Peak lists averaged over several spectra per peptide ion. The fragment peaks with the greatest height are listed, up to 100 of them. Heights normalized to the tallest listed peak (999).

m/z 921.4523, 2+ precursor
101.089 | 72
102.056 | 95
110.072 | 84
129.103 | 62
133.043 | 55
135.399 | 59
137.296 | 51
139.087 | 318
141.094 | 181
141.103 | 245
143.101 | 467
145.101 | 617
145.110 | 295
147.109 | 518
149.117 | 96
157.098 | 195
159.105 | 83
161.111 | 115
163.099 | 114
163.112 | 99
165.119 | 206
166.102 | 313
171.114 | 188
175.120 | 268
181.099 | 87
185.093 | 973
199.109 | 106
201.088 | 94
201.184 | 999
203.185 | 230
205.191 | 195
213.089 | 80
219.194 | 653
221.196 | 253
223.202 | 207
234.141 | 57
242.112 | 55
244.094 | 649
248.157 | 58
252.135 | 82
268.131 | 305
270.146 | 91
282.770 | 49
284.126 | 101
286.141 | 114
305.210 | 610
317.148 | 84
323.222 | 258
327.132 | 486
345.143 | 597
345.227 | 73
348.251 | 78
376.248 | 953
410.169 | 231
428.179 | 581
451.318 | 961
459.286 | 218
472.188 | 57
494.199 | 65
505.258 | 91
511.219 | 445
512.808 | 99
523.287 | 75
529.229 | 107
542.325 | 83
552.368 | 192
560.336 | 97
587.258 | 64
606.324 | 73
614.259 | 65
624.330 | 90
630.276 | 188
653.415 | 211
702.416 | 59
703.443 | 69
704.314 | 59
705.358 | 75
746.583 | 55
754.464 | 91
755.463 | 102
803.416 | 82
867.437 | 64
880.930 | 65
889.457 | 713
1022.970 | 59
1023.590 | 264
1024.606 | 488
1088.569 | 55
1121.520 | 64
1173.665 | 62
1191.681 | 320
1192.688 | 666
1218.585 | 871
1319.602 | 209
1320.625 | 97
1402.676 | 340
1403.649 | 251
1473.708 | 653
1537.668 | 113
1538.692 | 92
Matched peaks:
y1: 175.120
y3: 345.227
y4: 505.258
y7: 803.416
y10: 1121.520
y11: 1218.585
y12: 1319.602
b1: 376.248
b2: 523.287
b3: 624.330
y13-CH4SO: 1402.676
b2-CH4SO: 459.286
b3-CH4SO: 560.336
b3-H2O: 606.324
b10-NH3: 1320.625
b12-NH3: 1537.668
a1: 348.251
parent-CH4SO 2+: 889.457
C(cam) immonium: 133.043
cleaved tag: 305.210
b12-NH3 13C: 1538.692
Rank 1: [+304.2054]-AM[+15.9949]TPGC[+57.0215]TVQAC[+57.0215]GLR [0.90]
Monoisotopic mass: 1840.8901 Da
Protein match: Peroxiredoxin Bcp (bcp, P0AE52)
Residues: 41-54
Organism: Escherichia coli

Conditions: Origin (species): Escherichia coli. Fragmentation was done with HCD.